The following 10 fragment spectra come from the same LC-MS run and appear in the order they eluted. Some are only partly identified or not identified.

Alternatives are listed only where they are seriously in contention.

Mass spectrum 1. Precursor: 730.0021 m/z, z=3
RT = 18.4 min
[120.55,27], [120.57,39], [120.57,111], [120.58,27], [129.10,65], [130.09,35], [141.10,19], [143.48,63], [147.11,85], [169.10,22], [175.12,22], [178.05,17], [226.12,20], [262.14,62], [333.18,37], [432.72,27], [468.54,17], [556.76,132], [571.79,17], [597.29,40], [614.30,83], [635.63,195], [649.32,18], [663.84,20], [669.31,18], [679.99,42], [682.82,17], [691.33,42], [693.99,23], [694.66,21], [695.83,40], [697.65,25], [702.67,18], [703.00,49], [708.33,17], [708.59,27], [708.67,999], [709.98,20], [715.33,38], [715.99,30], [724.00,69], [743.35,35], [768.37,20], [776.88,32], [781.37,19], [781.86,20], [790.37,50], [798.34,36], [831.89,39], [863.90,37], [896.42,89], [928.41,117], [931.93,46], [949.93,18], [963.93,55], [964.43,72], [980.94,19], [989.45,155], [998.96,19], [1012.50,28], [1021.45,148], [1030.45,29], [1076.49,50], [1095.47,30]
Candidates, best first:
1) [Delta:H(2)C(2)]-AADDRNETGRPATPTM[Oxidation]EADK, 35%
Annotation: y(1) 147.11, y(2) 262.14, y(3) 333.18, y(10) 1076.49, y(13)^2 695.83, y(17)^3 635.63, y(19)^3 697.65, b(2) 169.10, b(7) 798.34, b(10)^2 556.76, b(13)^2 691.33, b(15)^2 790.37, b(16)^2 863.90, b(17)^2 928.41, b(18)^2 963.93, b(19)^2 1021.45, y(1)-18 129.10, y(1)-17 130.09, y(7)-64 743.35, y(10)-64 1012.50, y(13)-64^2 663.84, b(10)-17 1095.47, b(13)-17^2 682.82, b(15)-18^2 781.37, b(15)-17^2 781.86, a(2) 141.10, p-64^3 708.67, p-18^3 724.00, b(18)^2 iso1 964.43

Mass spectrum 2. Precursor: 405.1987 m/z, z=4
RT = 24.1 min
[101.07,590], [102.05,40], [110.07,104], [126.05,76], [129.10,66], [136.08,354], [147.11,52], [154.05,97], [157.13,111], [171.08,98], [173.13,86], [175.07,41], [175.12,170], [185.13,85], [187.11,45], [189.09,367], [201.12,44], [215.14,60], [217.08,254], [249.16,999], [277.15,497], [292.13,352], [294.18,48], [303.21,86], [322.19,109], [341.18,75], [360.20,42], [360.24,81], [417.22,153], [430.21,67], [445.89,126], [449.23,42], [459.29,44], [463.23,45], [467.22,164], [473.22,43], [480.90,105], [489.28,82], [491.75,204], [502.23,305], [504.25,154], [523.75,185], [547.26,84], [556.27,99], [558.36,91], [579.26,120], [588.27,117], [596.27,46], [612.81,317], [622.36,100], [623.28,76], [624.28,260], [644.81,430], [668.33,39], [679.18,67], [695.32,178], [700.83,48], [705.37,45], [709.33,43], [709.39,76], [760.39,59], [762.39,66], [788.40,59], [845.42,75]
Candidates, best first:
1) LSELEHM[Oxidation]C[Carbamidomethyl]LEK[Carbamidomethyl]R, 50%
2) LSELEHM[Oxidation]C[Carbamidomethyl]LE[Carbamidomethyl]KR, 20%
Annotation (top candidate): y(1) 175.12, y(2) 360.24, y(3) 489.28, y(5) 762.39, y(7)^2 523.75, y(8)^2 588.27, y(9)^2 644.81, y(9)^3 430.21, y(10)^2 709.33, y(10)^3 473.22, y(11)^3 502.23, b(2) 201.12, y(6)-64 845.42, y(7)-64^2 491.75, y(8)-64^2 556.27, y(8)-18^2 579.26, y(9)-64^2 612.81, a(2) 173.13, imm E 102.05, imm H 110.07

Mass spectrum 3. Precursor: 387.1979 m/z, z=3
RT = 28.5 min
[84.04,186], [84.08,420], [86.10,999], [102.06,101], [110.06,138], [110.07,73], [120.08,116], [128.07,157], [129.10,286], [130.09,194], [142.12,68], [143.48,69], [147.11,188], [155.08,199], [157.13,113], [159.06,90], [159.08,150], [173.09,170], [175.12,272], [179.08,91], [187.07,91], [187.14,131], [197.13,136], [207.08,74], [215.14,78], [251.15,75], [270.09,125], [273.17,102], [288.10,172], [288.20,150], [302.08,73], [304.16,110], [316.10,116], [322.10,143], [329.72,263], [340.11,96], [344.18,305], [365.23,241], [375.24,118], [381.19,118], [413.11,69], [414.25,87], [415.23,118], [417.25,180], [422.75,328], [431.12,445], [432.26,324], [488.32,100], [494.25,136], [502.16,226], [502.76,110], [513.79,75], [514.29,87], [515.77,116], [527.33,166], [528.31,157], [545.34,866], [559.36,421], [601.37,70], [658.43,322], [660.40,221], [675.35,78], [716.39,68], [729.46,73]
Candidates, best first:
1) [Delta:H(2)C(2)]-EC[Carbamidomethyl]DALIREK, 90%
Modified residues: an acetaldehyde adduct on the N-terminus and carbamidomethylation on C2
Calculated monoisotopic mass: 1158.5703 Da
Precursor error: +1.3 ppm
Annotation: y(1) 147.11, y(3) 432.26, y(4) 545.34, y(4)^2 273.17, y(5) 658.43, y(5)^2 329.72, y(6) 729.46, y(6)^2 365.23, y(7)^2 422.75, y(8)^2 502.76, b(2) 316.10, b(3) 431.12, b(4) 502.16, y(1)-18 129.10, y(1)-17 130.09, y(3)-18 414.25, y(3)-17 415.23, y(4)-18 527.33, y(4)-17 528.31, y(8)-17^2 494.25, b(3)-18 413.11, a(1) 128.07, a(2) 288.10, p-18^3 381.19, internal DA-28 159.08, internal DA 187.07, imm E-18 84.04, imm K-17 84.08, imm L/I 86.10, imm E 102.06

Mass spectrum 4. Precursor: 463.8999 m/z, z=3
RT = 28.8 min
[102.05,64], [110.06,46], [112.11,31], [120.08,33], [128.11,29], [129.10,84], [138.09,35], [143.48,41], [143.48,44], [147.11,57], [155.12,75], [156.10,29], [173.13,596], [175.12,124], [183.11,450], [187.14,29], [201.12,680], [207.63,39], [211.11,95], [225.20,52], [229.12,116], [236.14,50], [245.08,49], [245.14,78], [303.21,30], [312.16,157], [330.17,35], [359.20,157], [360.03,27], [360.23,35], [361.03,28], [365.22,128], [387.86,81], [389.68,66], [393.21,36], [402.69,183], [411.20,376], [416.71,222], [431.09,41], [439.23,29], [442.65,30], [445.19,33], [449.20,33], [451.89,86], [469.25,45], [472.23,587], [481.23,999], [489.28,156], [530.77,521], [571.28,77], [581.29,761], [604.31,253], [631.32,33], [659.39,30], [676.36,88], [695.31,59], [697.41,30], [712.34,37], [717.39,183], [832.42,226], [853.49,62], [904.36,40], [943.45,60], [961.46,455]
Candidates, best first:
1) EVTVEDLDEK[Carbamidomethyl]R, 50%
2) EVTVEDLDE[Carbamidomethyl]KR, 25%
Annotation (top candidate): y(1) 175.12, y(2) 360.23, y(3) 489.28, y(3)^2 245.14, y(4) 604.31, y(5) 717.39, y(5)^2 359.20, y(6) 832.42, y(6)^2 416.71, y(7) 961.46, y(7)^2 481.23, y(8)^2 530.77, y(9)^2 581.29, y(9)^3 387.86, b(2) 229.12, b(3) 330.17, y(3)-18^2 236.14, y(7)-18 943.45, y(7)-18^2 472.23, b(2)-18 211.11, b(3)-18 312.16, a(1) 102.05, a(2) 201.12, internal ED 245.08, internal TVED 445.19

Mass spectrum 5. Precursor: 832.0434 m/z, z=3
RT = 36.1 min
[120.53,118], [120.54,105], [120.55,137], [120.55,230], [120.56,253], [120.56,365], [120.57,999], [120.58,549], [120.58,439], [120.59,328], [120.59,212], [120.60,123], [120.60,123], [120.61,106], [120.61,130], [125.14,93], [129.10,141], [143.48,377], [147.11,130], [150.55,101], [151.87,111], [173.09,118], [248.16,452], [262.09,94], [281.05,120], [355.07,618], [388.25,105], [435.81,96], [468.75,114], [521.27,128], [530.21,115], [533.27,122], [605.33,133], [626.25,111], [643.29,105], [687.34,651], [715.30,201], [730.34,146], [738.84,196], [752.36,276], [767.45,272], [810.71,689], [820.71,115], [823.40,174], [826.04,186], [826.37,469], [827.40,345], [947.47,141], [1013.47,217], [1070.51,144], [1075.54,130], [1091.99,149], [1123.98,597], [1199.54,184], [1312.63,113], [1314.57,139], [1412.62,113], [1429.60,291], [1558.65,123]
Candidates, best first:
1) NGIRAE[Carbamidomethyl]EWGEDDEAIM[Oxidation]KNDTK, 30%
2) NGIRAEE[Carbamidomethyl]WGEDDEAIM[Oxidation]KNDTK, 30%
Annotation (top candidate): y(1) 147.11, y(2) 248.16, y(5) 605.33, y(6) 752.36, y(8)^2 468.75, y(9)^2 533.27, b(7) 827.40, b(8) 1013.47, b(9) 1070.51, b(10) 1199.54, b(11) 1314.57, b(12) 1429.60, b(12)^2 715.30, b(13) 1558.65, b(19)^2 1123.98, y(1)-18 129.10, y(3)-18^2 173.09, p-64^3 810.71, p-18^3 826.04, p-17^3 826.37

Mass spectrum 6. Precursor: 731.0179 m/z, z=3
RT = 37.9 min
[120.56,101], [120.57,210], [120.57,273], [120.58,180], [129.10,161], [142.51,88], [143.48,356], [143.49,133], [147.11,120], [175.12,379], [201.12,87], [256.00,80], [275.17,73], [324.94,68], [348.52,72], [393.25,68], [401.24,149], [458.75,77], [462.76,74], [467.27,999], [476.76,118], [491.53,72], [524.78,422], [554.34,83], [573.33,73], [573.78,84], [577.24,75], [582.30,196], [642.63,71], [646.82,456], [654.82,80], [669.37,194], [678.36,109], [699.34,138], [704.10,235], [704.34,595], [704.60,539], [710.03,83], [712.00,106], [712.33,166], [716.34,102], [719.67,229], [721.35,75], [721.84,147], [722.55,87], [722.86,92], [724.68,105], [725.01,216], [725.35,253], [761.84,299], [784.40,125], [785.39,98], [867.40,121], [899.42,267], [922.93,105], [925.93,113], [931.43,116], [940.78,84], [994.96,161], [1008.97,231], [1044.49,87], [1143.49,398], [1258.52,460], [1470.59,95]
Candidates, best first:
1) [Carbamidomethyl]-RQVLDDDEDDGFRSTPLR, 25%
2) RQVLD[Carbamidomethyl]DDEDDGFRSTPLR, 5%
Annotation (top candidate): y(1) 175.12, y(5) 573.33, y(8)^2 467.27, y(9)^2 524.78, y(10)^2 582.30, y(11)^2 646.82, y(13)^2 761.84, b(4) 554.34, b(5) 669.37, b(6) 784.40, b(7) 899.42, b(9) 1143.49, b(10) 1258.52, b(17)^2 1008.97, y(8)-17^2 458.75, y(10)-17^2 573.78

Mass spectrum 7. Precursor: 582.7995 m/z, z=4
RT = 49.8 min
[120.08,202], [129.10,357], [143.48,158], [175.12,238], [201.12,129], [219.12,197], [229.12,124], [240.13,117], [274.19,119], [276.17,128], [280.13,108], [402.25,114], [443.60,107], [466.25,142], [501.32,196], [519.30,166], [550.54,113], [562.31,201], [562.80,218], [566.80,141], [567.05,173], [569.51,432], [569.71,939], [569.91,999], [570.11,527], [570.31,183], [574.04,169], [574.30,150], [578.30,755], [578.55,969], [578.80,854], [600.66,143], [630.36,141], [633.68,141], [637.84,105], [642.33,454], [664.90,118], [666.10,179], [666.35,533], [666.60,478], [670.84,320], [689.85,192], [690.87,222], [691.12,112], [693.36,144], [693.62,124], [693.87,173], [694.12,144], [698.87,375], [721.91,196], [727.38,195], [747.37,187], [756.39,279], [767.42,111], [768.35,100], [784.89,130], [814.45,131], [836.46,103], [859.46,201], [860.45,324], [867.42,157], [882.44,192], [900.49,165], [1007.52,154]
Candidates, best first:
1) EKIE[Carbamidomethyl]M[Oxidation]LDLC[Carbamidomethyl]LKDHEVNIR, 30%
2) EKIEM[Oxidation]LD[Carbamidomethyl]LC[Carbamidomethyl]LKDHEVNIR, 20%
3) EK[Carbamidomethyl]IEM[Oxidation]LDLC[Carbamidomethyl]LKDHEVNIR, 10%
Annotation (top candidate): y(1) 175.12, y(3) 402.25, y(4) 501.32, y(5) 630.36, y(6) 767.42, y(7) 882.44, y(9)^2 562.31, y(10)^2 642.33, y(11)^2 698.87, y(11)^3 466.25, y(12)^2 756.39, y(17)^4 550.54, y(12)-18^2 747.37, b(2)-18 240.13, p-64^4 566.80, p-18^4 578.30, p-17^4 578.55, p-64^4 iso1 567.05, p-17^4 iso1 578.80

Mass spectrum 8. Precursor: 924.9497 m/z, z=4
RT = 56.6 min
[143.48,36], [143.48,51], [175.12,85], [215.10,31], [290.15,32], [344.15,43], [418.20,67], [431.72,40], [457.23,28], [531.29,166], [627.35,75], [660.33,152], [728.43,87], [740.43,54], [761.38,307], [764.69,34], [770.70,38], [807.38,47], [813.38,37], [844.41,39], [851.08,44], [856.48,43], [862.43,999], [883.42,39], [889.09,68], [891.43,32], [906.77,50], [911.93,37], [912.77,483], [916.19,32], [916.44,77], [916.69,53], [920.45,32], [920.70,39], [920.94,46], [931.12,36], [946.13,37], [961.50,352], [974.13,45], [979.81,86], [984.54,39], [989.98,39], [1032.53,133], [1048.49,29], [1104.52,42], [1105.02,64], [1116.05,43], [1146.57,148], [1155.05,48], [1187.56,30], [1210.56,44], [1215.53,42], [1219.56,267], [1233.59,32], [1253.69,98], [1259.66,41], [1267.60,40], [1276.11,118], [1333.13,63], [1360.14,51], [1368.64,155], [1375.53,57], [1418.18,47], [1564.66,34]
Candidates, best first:
1) VDELKGTLQTM[Oxidation]M[Dioxidation]AENIRDNTELNAVTTELQDR, 85%
Modified residues: oxidation on M11 and dioxidation on M12
Calculated monoisotopic mass: 3695.7618 Da
Precursor error: +2.1 ppm
Annotation: y(1) 175.12, y(2) 290.15, y(3) 418.20, y(4) 531.29, y(5) 660.33, y(6) 761.38, y(7) 862.43, y(7)^2 431.72, y(8) 961.50, y(9) 1032.53, y(10) 1146.57, y(11) 1259.66, y(19)^2 1116.05, b(2) 215.10, b(3) 344.15, b(4) 457.23, b(8) 856.48, b(9) 984.54, b(16)^2 911.93, b(17)^2 989.98, b(19)^2 1104.52, b(20)^2 1155.05, b(21)^2 1219.56, b(21)^3 813.38, b(22)^2 1276.11, b(22)^3 851.08, b(23)^2 1333.13, b(23)^3 889.09, b(24)^2 1368.64, b(24)^3 912.77, b(25)^2 1418.18, b(21)-18^2 1210.56, b(22)-17^2 1267.60, b(24)-17^2 1360.14, p-18^4 920.45, p-17^4 920.70, p-17^4 iso1 920.94, b(19)^2 iso1 1105.02

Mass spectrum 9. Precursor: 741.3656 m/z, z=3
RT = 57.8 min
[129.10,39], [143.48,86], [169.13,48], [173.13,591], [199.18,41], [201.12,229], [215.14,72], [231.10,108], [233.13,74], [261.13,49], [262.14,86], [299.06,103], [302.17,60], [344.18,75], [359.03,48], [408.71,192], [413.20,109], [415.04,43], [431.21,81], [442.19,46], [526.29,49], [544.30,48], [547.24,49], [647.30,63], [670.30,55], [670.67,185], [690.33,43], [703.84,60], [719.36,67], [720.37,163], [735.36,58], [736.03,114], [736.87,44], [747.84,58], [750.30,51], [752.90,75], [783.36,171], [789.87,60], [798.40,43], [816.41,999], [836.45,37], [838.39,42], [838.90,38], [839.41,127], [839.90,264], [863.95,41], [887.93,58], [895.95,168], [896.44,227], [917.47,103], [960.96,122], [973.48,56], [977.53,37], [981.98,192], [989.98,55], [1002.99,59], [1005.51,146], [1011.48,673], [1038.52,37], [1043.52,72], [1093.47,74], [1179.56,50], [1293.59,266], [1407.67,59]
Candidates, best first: unassigned

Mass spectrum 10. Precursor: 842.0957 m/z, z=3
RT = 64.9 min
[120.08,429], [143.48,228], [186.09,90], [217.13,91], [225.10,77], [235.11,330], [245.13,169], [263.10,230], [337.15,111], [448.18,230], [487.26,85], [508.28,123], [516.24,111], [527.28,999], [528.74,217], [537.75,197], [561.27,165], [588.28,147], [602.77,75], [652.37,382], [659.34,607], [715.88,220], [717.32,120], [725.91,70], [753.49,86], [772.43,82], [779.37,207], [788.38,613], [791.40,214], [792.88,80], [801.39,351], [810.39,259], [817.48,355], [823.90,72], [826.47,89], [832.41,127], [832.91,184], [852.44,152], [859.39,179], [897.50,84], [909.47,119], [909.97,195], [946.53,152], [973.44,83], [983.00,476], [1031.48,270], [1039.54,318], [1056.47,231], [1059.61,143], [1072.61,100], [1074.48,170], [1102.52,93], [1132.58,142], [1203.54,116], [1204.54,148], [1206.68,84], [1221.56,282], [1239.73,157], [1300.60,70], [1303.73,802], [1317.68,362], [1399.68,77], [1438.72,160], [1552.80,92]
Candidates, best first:
1) SHSYLEAANTFPFIEPLVTLM[Oxidation]K, 99%
Modified residues: oxidation on M21
Calculated monoisotopic mass: 2523.2719 Da
Precursor error: -2.6 ppm
Annotation: y(4) 508.28, y(7) 817.48, y(8) 946.53, y(9) 1059.61, y(10) 1206.68, y(11) 1303.73, y(11)^2 652.37, y(12)^2 725.91, b(2) 225.10, b(5) 588.28, b(6) 717.32, b(8) 859.39, b(9) 973.44, b(10) 1074.48, b(10)^2 537.75, b(11) 1221.56, y(7)-64 753.49, y(11)-64 1239.73, b(10)-18 1056.47, b(10)-18^2 528.74, b(11)-18 1203.54, b(12)-18 1300.60, internal PFIE 487.26, imm F 120.08, b(11)-18 iso1 1204.54

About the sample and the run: The sample comes from Caenorhabditis elegans. Protease for the digest: trypsin. Acquired on Orbitrap Ascend.